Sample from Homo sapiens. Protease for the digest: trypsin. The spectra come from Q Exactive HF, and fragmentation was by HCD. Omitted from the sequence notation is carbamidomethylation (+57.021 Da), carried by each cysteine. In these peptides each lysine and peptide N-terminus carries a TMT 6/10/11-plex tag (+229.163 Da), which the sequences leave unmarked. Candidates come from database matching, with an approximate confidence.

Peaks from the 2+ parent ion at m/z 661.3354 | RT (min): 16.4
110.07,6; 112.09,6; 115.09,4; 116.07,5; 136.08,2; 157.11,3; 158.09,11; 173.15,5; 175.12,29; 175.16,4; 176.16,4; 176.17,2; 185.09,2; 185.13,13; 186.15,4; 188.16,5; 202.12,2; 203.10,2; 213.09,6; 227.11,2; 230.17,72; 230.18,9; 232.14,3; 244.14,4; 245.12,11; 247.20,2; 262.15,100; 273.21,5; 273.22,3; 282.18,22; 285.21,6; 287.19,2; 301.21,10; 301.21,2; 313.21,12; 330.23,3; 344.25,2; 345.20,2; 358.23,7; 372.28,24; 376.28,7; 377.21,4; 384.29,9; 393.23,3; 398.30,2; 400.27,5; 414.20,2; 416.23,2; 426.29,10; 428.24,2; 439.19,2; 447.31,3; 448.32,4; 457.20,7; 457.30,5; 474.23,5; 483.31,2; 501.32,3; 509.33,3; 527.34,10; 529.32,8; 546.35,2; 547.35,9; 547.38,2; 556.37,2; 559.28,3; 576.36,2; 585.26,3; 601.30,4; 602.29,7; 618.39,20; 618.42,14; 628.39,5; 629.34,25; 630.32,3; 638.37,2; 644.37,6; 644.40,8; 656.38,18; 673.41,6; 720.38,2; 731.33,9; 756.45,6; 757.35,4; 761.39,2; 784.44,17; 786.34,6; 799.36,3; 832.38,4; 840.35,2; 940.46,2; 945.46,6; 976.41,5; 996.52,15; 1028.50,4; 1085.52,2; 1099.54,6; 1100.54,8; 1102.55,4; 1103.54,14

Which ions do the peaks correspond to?
y2 (262.15); whole tag (230.17); y1 (175.12); precursor-CH4SO(2+) (629.34); b4-CH4SO (656.38); b5-CH4SO (784.44); b7-CH4SO (996.52); y1-NH3 (158.09); y2-NH3 (245.12); b2-CH4SO (426.29); b3-CH4SO (527.34); y6 (731.33); y4-NH3 (457.20); y5 (602.29); imm(R-NH3) (112.09); y8 (945.46); y4 (474.23); y2-H2O (244.14); b1 (377.21); y7 (832.38); y5-NH3 (585.26); y1-H2O (157.11); b4 (720.38)

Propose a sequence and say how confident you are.
M[Oxidation]ITEQPDSR - 0.99

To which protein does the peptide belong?
Isoform 2 of Nucleolysin TIAR (TIAL1, Q01085-2), residues 40 to 48.

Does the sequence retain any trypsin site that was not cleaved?
None present.

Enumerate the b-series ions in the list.
b1 and b4.